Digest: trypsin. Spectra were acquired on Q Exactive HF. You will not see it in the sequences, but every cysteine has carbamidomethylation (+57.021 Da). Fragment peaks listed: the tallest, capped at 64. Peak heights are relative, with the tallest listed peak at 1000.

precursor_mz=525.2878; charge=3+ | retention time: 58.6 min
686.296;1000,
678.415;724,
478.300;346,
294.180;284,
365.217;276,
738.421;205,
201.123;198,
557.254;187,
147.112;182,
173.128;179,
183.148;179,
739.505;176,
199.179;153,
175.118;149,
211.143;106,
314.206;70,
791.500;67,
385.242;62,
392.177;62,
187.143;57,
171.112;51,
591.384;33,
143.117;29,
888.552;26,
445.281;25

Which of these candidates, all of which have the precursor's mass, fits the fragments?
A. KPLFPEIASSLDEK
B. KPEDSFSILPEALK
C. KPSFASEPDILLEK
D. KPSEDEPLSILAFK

It's D: KPSEDEPLSILAFK.

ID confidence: 99%
Fragment ions: b6 686.30, y6 678.42, y4 478.30, y2 294.18, y3 365.22, LS internal 201.12, b5 557.25, y1 147.11, LS-CO internal 173.13, PL-CO internal 183.15, PL internal 211.14, LSI internal 314.21, y7 791.50, SILA internal 385.24, b7^2+ 392.18, y5 591.38, y8 888.55, ILAF internal 445.28